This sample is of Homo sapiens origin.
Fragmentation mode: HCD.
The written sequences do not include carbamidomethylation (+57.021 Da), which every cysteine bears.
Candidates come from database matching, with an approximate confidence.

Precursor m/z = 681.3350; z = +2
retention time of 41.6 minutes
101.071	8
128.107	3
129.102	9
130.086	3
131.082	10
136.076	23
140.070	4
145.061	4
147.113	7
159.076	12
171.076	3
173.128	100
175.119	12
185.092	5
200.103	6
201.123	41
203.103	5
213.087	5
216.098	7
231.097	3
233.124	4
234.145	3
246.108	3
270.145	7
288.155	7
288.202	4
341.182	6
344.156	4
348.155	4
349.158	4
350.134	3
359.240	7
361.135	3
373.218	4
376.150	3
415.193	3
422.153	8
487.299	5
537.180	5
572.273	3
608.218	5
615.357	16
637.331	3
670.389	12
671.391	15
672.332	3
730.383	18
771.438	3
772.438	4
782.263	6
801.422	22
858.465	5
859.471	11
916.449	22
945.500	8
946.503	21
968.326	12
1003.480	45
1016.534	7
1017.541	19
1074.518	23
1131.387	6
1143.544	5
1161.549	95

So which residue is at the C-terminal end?
Residue: arginine (R).

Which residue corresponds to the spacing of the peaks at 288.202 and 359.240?
Observed difference: 71.038. Matching residue: alanine (A). Residue mass: 71.037.

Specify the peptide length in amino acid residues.
The peptide has 13 residues.

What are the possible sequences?
TVSASDADQQALR (secure, 99%)

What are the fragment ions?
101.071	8 imm(Q)
128.107	3 none
129.102	9 none
130.086	3 none
131.082	10 SA-CO internal
136.076	23 none
140.070	4 none
145.061	4 none
147.113	7 none
159.076	12 SA internal
171.076	3 none
173.128	100 a2
175.119	12 y1
185.092	5 none
200.103	6 QA internal
201.123	41 b2
203.103	5 none
213.087	5 none
216.098	7 none
231.097	3 none
233.124	4 none
234.145	3 none
246.108	3 SAS internal
270.145	7 b3-H2O
288.155	7 b3
288.202	4 y2
341.182	6 b4-H2O
344.156	4 none
348.155	4 none
349.158	4 none
350.134	3 none
359.240	7 y3
361.135	3 SASD internal
373.218	4 none
376.150	3 none
415.193	3 none
422.153	8 none
487.299	5 y4
537.180	5 none
572.273	3 y11-H2O^2+
608.218	5 none
615.357	16 y5
637.331	3 none
670.389	12 none
671.391	15 none
672.332	3 prec-H2O^2+
730.383	18 y6
771.438	3 none
772.438	4 none
782.263	6 none
801.422	22 y7
858.465	5 none
859.471	11 none
916.449	22 y8
945.500	8 none
946.503	21 none
968.326	12 none
1003.480	45 y9
1016.534	7 none
1017.541	19 none
1074.518	23 y10
1131.387	6 none
1143.544	5 y11-H2O
1161.549	95 y11

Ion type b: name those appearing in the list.
b2 and b3.

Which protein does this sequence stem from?
Inter-alpha-trypsin inhibitor heavy chain H4 (ITIH4, Q14624), residues 560 to 572.

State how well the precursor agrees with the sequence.
Using the theoretical m/z of 681.3364, one obtains an error of -2.1 ppm.

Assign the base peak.
m/z 173.128 is due to a2, that is, the first 2 residues (TV), charge 1+, minus CO.